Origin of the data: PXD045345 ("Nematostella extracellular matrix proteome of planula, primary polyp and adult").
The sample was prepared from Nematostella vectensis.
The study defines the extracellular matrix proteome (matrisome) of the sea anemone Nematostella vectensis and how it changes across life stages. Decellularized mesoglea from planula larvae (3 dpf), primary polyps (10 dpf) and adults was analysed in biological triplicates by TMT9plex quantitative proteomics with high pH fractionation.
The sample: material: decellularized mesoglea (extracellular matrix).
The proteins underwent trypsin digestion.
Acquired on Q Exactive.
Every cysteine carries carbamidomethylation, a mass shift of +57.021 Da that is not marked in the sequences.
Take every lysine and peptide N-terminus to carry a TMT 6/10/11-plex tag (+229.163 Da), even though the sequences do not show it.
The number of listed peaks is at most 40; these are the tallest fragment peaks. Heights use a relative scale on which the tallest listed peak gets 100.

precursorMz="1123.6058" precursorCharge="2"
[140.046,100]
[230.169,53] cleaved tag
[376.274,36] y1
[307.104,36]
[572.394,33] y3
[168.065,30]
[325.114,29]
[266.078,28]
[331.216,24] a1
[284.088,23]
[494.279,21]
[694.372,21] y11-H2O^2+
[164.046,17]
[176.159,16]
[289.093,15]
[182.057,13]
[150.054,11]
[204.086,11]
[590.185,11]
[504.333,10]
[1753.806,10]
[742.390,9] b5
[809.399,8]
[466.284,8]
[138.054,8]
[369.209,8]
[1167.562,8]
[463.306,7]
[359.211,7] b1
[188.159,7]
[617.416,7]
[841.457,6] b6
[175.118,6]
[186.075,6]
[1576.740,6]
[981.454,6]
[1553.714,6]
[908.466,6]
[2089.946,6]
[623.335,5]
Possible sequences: {"ETGPQVSTSWSGEVPVK": 0.90}
Mods: only the fixed ones
Molecular formula: C94[13C]8H162N22[15N]2O32
Calculated mass: 2245.1996 Da
Bond coverage: 5 of 16
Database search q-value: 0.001
From protein: SMCHD1 ribosomal S5 domain-containing protein (NEMVEDRAFT_v1g243519, A7S888)
Protein positions: 1171-1187
Organism: Nematostella vectensis
Observed mass: 2245.197 Da
Order taken from the database: T2-Q5, S7-V14, P15-V16